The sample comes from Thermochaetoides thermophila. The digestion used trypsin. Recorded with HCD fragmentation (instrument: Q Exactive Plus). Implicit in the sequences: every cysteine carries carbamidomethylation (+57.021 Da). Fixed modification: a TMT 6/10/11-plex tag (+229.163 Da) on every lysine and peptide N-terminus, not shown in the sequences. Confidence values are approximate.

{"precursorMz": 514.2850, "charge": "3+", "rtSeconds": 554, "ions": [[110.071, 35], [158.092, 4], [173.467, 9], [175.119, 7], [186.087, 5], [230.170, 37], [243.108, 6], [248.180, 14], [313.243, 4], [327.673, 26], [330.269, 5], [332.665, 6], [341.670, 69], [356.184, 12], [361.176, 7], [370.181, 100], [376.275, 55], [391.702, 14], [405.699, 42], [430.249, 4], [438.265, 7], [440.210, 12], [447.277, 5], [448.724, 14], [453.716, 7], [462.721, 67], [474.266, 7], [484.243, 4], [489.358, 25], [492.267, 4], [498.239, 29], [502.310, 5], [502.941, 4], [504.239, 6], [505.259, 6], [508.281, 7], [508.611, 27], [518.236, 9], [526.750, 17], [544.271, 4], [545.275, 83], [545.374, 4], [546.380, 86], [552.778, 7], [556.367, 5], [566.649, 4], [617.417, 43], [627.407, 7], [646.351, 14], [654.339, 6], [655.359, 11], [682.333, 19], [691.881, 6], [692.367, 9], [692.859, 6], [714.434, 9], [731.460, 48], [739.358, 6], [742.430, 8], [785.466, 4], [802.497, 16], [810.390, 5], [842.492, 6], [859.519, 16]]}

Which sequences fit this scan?
#1 EADHGANAGLK [very high, 99%]

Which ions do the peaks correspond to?
376.28 (y1 +K); 489.36 (y2 +L); 546.38 (y3 +G); 617.42 (y4 +A); 731.46 (y5 +N); 802.50 (y6 +A); 859.52 (y7 +G); 430.25 (b2 +EA); 545.28 (b3 +D); 682.33 (b4 +H); 341.67 (b4^2+); 739.36 (b5 +G); 370.18 (b5^2+); 810.39 (b6 +A); 405.70 (b6^2+); 462.72 (b7^2+ +N); 498.24 (b8^2+ +A); 526.75 (b9^2+ +G); 714.43 (y5-17); 785.47 (y6-17); 842.49 (y7-17); 332.67 (b4-18^2+); 361.18 (b5-18^2+); 453.72 (b7-18^2+); 518.24 (b9-17^2+); 654.34 (a4); 508.28 (parent-18^3+); 508.61 (parent-17^3+); 158.09 (int(AN-28)); 186.09 (int(AN)); 243.11 (int(GAN)); 110.07 (Imm-H); 230.17 (tag ion)

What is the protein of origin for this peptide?
Peroxidase (CTHT_0054130, G0SBM7, Chaetomium thermophilum), residues 140 to 150.

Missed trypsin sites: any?
Missed cleavages: none.

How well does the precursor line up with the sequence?
The expected m/z is 514.2876, making the error -5.1 ppm.